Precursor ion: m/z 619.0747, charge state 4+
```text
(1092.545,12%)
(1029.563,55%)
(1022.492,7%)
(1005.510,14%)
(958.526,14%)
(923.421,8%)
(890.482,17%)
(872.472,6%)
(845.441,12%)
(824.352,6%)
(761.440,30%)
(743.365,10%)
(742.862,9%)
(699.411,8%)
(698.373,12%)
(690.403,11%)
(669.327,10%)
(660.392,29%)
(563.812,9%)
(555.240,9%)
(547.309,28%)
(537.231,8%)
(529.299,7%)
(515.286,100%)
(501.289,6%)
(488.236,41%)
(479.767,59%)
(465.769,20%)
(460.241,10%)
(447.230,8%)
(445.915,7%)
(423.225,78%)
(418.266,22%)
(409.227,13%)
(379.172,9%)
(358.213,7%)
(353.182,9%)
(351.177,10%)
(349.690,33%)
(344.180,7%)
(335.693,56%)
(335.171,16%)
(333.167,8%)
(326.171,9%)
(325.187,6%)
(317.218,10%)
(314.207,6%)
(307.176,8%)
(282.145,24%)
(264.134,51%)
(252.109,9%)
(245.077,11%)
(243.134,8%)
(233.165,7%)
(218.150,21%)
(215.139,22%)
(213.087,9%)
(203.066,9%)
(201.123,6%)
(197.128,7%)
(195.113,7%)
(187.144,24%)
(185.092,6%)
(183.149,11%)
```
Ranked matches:
* HNVHPIFIAPPSASDETLETVAK (confidence 99%)
PTMs: none | Chemical formula: C111H173N29O35 | Monoisotopic mass: 2472.2649 Da | Mass error: +1.9 ppm | Backbone bonds with an ion: 17 of 22 | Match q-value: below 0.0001 | Observed mass: 2472.270 Da | Residues the ladder does not order: H1-N2, P5-I6, P11-A13, A22-K23
Explained peaks:
515.286 → b9^2+
423.225 → b7^2+
479.767 → b8^2+
1029.563 → b9
264.134 → internal-PPS-18
488.236 → b4
349.690 → b6^2+
761.440 → y7
660.392 → y6
547.309 → y5
187.144 → internal-TL-28
282.145 → internal-PPS
215.139 → internal-TL
418.266 → y4
218.150 → y2
890.482 → y8
958.526 → b8
1005.510 → y9
698.373 → b6
1092.545 → y10
845.441 → b7
245.077 → internal-DE
317.218 → y3
460.241 → a4
351.177 → b3
353.182 → internal-APPS
563.812 → b10^2+
326.171 → internal-ETL-18
252.109 → b2
555.240 → internal-PPSASD
203.066 → internal-SD
243.134 → internal-LE
333.167 → b3-18
197.128 → internal-TL-18
195.113 → internal-PP
529.299 → y5-18
358.213 → internal-PIF
344.180 → internal-ETL
185.092 → internal-PS
872.472 → y8-18
201.123 → y2-17

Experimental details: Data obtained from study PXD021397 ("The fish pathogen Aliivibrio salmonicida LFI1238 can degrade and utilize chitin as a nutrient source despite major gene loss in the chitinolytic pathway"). In terms of species, the sample is from Aliivibrio salmonicida LFI1238. Experimental condition: strain: LFI1238; medium: minimal medium with 1% beta-chitin as sole carbon source; time: mid-exponential phase. The digesting enzyme was trypsin. Spectra were recorded on Q Exactive using HCD fragmentation.